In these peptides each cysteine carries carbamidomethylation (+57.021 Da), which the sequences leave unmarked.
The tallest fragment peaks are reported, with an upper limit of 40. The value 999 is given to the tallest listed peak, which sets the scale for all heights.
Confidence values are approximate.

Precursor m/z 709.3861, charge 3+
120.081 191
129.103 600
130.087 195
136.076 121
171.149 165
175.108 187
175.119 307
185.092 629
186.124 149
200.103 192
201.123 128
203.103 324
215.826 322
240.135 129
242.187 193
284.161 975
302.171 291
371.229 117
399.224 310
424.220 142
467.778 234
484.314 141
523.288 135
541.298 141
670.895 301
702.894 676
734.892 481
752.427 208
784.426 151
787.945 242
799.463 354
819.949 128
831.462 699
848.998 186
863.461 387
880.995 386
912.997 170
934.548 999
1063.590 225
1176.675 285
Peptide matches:
1. TTVVSAVPVM[+15.9949]PRPPM[+15.9949]ASVVR [0.90]
PTMs: oxidation on M10 and oxidation on M15; Chemical formula: C92H160N26O27S2; Theoretical neutral mass: 2125.1388 Da; Explained intensity: 52%; Backbone bonds with an ion: 7 of 19; Source protein: Splicing factor 3A subunit 1 (SF3A1, Q15459); Residues: 588-607; Taxon: Homo sapiens; Observed mass: 2125.136 Da; Residues the ladder does not order: P8-V19
Peak assignments: 284.161 b3-H2O; 831.462 y16-CH4SO^2; 702.894 y13-CH4SO^2; 185.092 b2-H2O; 734.892 y13^2; 863.461 y16^2; 880.995 y17-CH4SO^2; 203.103 b2; 175.119 y1; 302.171 b3; 787.945 y15-CH4SO^2; 752.427 y14-CH4SO^2; 175.108 a2; 912.997 y17^2; 784.426 y14^2; 541.298 b6-H2O; 819.949 y15^2

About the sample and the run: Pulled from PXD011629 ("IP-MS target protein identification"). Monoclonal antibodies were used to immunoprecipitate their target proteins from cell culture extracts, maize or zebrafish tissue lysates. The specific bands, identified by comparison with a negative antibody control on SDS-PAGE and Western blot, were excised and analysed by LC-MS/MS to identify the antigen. Sample details: material: SDS-PAGE gel band of immunoprecipitate; treatment: immunoprecipitation with monoclonal antibody; extract: antibody pull-down, in-gel digest. Proteolysis was carried out with trypsin. MS/MS fragmentation: HCD.